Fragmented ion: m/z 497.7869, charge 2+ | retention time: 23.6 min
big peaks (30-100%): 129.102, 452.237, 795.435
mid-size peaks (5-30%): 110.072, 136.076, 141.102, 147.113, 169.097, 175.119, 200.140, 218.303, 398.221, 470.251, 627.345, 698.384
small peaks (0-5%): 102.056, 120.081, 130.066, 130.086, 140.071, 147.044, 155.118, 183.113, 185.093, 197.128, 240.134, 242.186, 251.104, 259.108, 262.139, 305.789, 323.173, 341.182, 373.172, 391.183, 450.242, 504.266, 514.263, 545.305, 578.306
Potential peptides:
* AKPALED[Dehydrated]LR	0.55
* AKPALE[Dehydrated]DLR	0.35
The doubt is over which residue is modified.
Source protein: Apolipoprotein A-I (APOA1, P02647)
Residues: 231-239
Organism: Homo sapiens
Precursor neutral mass: 993.559 Da
Fragment matches under the best match:
175.119 → y1
514.263 → y4
627.345 → y5
698.384 → y6
795.435 → y7
398.221 → y7^2
200.140 → b2
341.182 → y6-NH3^2
183.113 → b2-NH3
102.056 → imm. E

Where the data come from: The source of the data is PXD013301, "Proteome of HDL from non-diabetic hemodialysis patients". Species sampled: Homo sapiens. Sample conditions: material: HDL from plasma; clinical group: healthy control (potential kidney donor). Enzyme: trypsin. The instrument was Q Exactive.